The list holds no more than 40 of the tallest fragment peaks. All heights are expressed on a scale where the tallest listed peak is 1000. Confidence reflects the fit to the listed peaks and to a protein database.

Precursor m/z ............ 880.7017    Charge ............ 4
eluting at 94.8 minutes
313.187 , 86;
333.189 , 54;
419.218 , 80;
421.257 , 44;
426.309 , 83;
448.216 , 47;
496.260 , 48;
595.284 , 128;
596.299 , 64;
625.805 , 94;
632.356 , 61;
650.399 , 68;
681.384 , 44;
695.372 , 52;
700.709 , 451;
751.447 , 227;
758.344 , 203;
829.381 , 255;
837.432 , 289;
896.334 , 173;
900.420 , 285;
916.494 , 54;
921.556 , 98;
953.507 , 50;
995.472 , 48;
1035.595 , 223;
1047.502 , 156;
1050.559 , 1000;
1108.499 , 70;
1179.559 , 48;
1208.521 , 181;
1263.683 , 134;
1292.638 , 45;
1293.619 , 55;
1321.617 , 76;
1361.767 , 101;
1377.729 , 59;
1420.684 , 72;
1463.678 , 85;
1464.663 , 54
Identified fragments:
421.257	y3
650.399	y5
751.447	y6
921.556	y8
1035.595	y9
1263.683	y11
632.356	y11++
1377.729	y12
953.507	y17++
1050.559	y19++
700.709	y19+++
313.187	b3
596.299	b6
1208.521	b11
1321.617	b12
1420.684	b13
1293.619	a12
496.260	PPIGM internal
Assignment: AIQPDAGYYNDLVPPIGMLNNPMNAVTTKFVR (0.90)
Theoretical neutral mass: 3518.7690 Da
Bond coverage: 13 of 31
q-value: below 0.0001
Taxon: Mus musculus
Measured neutral mass: 3518.778 Da
Stretches of unproven order: A1-Q3, P4-A6, G7-D11, I16-N20, P22-M23, A25-V26, T28-K29, F30-R32
Probably co-isolated: KILAPDMFTESDDMFAAYFDSAR/3 at m/z 881.07, with y3 333.189, b4 426.309, y4 448.216, y5 595.284, y6 758.344, y7 829.381, y8 900.420, b8 916.494, b13 1463.678

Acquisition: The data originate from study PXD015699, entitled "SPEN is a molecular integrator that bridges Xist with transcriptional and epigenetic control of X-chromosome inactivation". Organism(s): Mus musculus. Sample conditions: material: nuclear extract; extract: GFP-trap immunoprecipitate. Protein digestion was performed with trypsin. Peptides were fragmented with HCD and the spectra were recorded on Q Exactive HF-X.